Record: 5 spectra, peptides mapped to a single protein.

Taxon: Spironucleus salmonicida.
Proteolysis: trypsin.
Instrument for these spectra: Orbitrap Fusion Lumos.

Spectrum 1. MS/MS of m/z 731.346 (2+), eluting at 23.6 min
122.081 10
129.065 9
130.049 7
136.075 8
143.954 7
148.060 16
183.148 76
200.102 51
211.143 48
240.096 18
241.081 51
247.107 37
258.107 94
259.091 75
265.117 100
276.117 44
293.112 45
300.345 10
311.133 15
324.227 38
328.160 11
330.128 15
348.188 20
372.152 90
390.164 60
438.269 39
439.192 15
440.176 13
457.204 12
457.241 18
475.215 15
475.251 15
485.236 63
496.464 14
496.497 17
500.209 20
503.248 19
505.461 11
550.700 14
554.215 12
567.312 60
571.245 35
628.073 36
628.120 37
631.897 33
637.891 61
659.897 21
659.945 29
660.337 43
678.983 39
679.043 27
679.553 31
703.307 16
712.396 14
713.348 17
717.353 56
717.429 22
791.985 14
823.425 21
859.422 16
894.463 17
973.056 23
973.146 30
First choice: EYPIINEQQAQE
Assignment confidence: firm
Alternatives: n/a
Marked peaks: 265.117 a2, 258.107 y2-18, 372.152 b3-18, 259.091 y2-17, 485.236 b4-18, 390.164 b3, 567.312 PIINE internal, 293.112 b2, 276.117 y2, 438.269 PIIN internal, 324.227 PII internal, 500.209 NEQQ internal, 503.248 b4, 713.348 b6-17, 859.422 b7, 148.060 y1, 330.128 y3-17, 475.251 a4, 475.215 y4, 457.204 y4-18, 328.160 QQA internal, 136.075 imm. Y, 130.049 y1-18

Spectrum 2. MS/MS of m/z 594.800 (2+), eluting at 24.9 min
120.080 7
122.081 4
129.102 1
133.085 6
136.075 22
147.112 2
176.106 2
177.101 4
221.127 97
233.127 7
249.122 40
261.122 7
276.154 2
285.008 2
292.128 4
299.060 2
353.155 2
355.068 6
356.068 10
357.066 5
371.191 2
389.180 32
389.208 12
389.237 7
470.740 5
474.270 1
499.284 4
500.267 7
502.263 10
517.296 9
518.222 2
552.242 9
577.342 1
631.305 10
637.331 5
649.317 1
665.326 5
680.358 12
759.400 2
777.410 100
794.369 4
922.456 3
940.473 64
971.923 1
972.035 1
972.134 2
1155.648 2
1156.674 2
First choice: TFYPYQIEK
Assignment confidence: firm
Alternatives: n/a
Marked peaks: 777.410 y6, 221.127 a2, 940.473 y7, 249.122 b2, 389.180 PYQ internal, 136.075 imm. Y, 389.208 y6^2, 680.358 y5, 502.263 PYQI internal, 631.305 PYQIE internal, 517.296 y4, 552.242 YPYQ internal, 261.122 YP internal, 500.267 y4-17, 389.237 y3, 233.127 YP-28 internal, 120.080 imm. F, 470.740 y7^2, 292.128 YQ internal, 499.284 y4-18, 922.456 y7-18, 276.154 y2, 371.191 QIE internal, 147.112 y1, 759.400 y6-18, 129.102 y1-18

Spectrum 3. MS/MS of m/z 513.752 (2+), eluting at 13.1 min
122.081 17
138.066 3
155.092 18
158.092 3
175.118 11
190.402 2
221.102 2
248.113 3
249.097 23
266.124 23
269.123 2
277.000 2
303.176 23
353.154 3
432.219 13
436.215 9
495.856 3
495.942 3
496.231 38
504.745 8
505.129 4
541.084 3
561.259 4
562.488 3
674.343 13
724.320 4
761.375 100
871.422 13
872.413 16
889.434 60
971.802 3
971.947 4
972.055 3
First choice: HQSLEEQR
Assignment confidence: firm
Alternatives: n/a
Marked peaks: 761.375 y6, 889.434 y7, 249.097 b2-17, 266.124 b2, 303.176 y2, 872.413 y7-17, 871.422 y7-18, 674.343 y5, 432.219 y3, 175.118 y1, 436.215 y7-18^2, 504.745 parent-18^2, 724.320 b6, 561.259 y4, 248.113 b2-18, 353.154 b3, 158.092 y1-17

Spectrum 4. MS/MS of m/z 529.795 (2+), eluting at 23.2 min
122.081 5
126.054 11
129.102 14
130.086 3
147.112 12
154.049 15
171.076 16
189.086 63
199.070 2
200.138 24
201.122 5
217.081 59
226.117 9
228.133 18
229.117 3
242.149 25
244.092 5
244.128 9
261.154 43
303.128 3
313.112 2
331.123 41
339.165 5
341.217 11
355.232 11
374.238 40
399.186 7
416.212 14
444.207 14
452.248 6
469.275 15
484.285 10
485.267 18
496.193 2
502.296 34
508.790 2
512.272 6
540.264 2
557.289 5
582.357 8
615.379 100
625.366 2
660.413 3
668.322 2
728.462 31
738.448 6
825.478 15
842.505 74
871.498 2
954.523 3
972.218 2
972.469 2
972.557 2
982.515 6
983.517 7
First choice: SENILQINK
Assignment confidence: firm
Alternatives: n/a
Marked peaks: 615.379 y5, 842.505 y7, 189.086 a2, 217.081 b2, 261.154 y2, 331.123 b3, 374.238 y3, 502.296 y4, 728.462 y6, 242.149 LQ internal, 200.138 NI-28 internal, 485.267 y4-17, 228.133 NI internal, 825.478 y7-17, 469.275 NILQ internal, 444.207 b4, 416.212 a4, 129.102 y1-18, 147.112 y1, 355.232 ILQ internal, 341.217 NIL internal, 484.285 y4-18, 244.128 y2-17, 244.092 EN internal, 557.289 b5, 130.086 y1-17, 954.523 y8-17, 303.128 a3, 313.112 b3-18, 199.070 b2-18, 540.264 b5-17, 668.322 b6-17

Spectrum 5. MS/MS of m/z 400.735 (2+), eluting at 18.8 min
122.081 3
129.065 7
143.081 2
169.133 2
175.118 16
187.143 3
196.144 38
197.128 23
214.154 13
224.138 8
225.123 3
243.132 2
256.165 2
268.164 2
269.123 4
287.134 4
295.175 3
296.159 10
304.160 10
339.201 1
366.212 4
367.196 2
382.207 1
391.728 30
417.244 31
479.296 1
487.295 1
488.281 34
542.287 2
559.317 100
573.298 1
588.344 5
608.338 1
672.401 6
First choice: QIAALER
Assignment confidence: firm
Alternatives: n/a
Marked peaks: 559.317 y5, 488.281 y4, 417.244 y3, 391.728 parent-18^2, 175.118 y1, 214.154 a2, 296.159 b3-17, 304.160 y2, 224.138 b2-18, 672.401 y6, 287.134 y2-17, 366.212 b4-18, 295.175 b3-18, 225.123 b2-17, 542.287 y5-17, 243.132 LE internal, 143.081 AA internal, 256.165 IAA internal, 367.196 b4-17, 608.338 b6-18, 479.296 b5-18

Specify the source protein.
Uncharacterized protein (SS50377_12404, V6M2F0).

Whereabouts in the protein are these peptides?
HQSLEEQR (46-53), QIAALER (78-84), SENILQINK (726-734), TFYPYQIEK (832-840), EYPIINEQQAQE (1006-1017).

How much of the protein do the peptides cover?
They account for 45 of the protein's 1017 residues (4%).